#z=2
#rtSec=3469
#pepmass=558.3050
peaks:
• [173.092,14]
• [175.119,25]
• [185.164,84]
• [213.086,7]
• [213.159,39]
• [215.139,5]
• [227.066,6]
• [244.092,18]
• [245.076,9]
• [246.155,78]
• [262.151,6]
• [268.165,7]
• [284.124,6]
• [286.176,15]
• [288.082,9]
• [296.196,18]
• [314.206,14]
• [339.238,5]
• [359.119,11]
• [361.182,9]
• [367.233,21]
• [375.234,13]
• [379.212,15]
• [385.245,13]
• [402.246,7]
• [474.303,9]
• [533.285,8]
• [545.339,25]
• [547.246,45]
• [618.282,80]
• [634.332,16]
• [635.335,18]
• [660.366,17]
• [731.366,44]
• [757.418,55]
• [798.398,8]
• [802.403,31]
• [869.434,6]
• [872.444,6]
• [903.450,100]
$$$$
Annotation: 903.450 -> y9+, 185.164 -> a2+, 618.282 -> y6+, 246.155 -> y2+, 547.246 -> y5+, 731.366 -> y7+, 213.159 -> b2+, 802.403 -> y8+, 175.119 -> y1+, 367.233 -> b4-H2O+, 296.196 -> b3-H2O+, 286.176 -> int(ITA), 173.092 -> int(TA), 314.206 -> b3+, 385.245 -> b4+, 361.182 -> y3+, 245.076 -> int(ED), 268.165 -> int(ITA-H2O), 227.066 -> int(ED-H2O), 215.139 -> int(IT)
Peptide: VITAIAGEDAR, probability 99%
Modified residues: none | Calculated mass: 1114.5982 Da | Cleavages seen: 8 of 10 | Source protein: ATP-dependent protease ATPase subunit HslU (hslU, Q5LLP0) | Residues whose order the peaks leave open: V1-I2, G7-E8
Further peaks fit a co-eluting peptide: AGDDPDAVLSR, charge 2, m/z 558.27; its peaks: 244.092 -> b3+, 262.151 -> y2+, 359.119 -> b4+, 375.234 -> y3+, 474.303 -> y4+, 545.339 -> y5+, 660.366 -> y6+, 757.418 -> y7+, 872.444 -> y8+

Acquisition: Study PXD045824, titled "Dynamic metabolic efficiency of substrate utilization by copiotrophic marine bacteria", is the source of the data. The study covers Alteromonas macleodii and Ruegeria pomeroyi DSS-3. Enzyme: trypsin. The instrument in this experiment was Orbitrap Fusion.